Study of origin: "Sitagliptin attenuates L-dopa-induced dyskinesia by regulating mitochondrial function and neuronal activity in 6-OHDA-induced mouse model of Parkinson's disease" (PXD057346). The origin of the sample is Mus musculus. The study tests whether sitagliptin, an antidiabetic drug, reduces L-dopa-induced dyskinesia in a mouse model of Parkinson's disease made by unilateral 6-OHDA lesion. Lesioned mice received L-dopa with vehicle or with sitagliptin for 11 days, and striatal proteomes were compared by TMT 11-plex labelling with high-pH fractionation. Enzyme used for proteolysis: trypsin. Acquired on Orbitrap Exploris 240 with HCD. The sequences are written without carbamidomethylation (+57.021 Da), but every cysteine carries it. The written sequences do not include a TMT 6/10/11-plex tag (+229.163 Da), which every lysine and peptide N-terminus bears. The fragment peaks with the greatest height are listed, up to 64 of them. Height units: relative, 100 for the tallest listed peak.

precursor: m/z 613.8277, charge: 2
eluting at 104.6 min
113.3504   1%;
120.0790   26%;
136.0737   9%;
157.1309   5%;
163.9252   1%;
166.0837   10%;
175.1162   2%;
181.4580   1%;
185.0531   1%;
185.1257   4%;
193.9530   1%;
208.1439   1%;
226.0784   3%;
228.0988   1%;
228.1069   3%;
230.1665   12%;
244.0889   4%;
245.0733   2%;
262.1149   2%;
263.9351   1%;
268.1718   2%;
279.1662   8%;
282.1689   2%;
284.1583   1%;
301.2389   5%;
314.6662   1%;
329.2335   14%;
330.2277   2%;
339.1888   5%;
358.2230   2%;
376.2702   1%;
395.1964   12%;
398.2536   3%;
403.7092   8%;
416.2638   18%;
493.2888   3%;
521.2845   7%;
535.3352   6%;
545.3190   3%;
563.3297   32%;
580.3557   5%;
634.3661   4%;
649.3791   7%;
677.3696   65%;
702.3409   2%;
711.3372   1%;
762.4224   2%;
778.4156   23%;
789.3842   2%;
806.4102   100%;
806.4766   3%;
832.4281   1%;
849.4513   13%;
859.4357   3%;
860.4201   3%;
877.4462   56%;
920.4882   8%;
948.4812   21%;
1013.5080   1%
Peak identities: immonium F 120.08; int. AL-CO 157.13; y1 166.08; int. AL 185.13; int. NE-H2O 226.08; cleaved tag 230.17; int. NE 244.09; int. FN 262.11; y2 279.17; a1 301.24; b1 329.23; b2-H2O 398.25; b2 416.26; a3 535.34; b3-H2O 545.32; b3 563.33; a4 649.38; b4 677.37; a5 778.42; b5-NH3 789.38; b5 806.41; a6 849.45; b6-H2O 859.44; b6-NH3 860.42; b6 877.45; a7 920.49; b7 948.48
Ranking:
  VSFNEAALF (near certain)
Elemental formula: C55[13C]4H88N11[15N]O16
Theoretical neutral mass: 1225.6546 Da
Neutral mass: 1225.641 Da
Specificity: one end was not made by the enzyme
Stretches of unproven order: none